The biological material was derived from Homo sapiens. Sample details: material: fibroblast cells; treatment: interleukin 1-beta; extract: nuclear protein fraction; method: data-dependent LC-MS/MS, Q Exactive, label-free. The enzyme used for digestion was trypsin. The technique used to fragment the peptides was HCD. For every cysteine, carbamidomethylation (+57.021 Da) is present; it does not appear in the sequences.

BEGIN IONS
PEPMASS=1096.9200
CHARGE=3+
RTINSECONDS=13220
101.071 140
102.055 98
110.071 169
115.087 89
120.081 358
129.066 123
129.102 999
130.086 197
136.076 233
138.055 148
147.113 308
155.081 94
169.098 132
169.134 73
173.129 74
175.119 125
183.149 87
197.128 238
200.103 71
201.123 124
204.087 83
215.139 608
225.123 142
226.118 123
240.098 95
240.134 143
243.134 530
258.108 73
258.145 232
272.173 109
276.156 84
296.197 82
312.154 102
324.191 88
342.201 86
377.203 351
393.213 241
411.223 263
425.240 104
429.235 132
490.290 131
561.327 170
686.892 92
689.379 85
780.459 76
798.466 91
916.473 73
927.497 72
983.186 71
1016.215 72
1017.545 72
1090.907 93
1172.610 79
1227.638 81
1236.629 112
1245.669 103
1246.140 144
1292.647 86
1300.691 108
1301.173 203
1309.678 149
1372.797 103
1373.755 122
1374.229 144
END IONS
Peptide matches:
#1 ELVSLKQEQQAFKEAADTERLALQALTEK isolated at M+1 - unlikely
#2 ELVSLKQEQQ[+0.9840]AFKEAADTERLALQALTEK - unlikely
#3 ELVSLKQEQ[+0.9840]QAFKEAADTERLALQALTEK - unlikely
Source protein: Cytoskeleton-associated protein 4 (CKAP4, Q07065); Taxon: Homo sapiens; Neutral mass: 3287.738 Da (M+1 peak)
Peak identities (top candidate):
immonium Q 101.071
a1 102.055
immonium F 120.081
y1-H2O 129.102
y1-NH3 130.086
y1 147.113
SL-CO internal 173.129
QA internal 200.103
SL internal 201.123
a2 215.139
b2-H2O 225.123
QE-H2O internal 240.098
b2 243.134
QE internal 258.108
y2-H2O 258.145
y2 276.156
b3-H2O 324.191
b3 342.201
y3 377.203
b4-H2O 411.223
b4 429.235
y4 490.290
y5 561.327
y12 2+ 686.892
y6 689.379
b7-H2O 780.459
b7 798.466
b8 927.497
y18 2+ 1017.545
parent-NH3 3+ 1090.907
y21-NH3 2+ 1172.610
y22-H2O 2+ 1236.629
y22 2+ 1245.669
y23-H2O 2+ 1300.691
y23-NH3 2+ 1301.173
y23 2+ 1309.678
y12 1372.797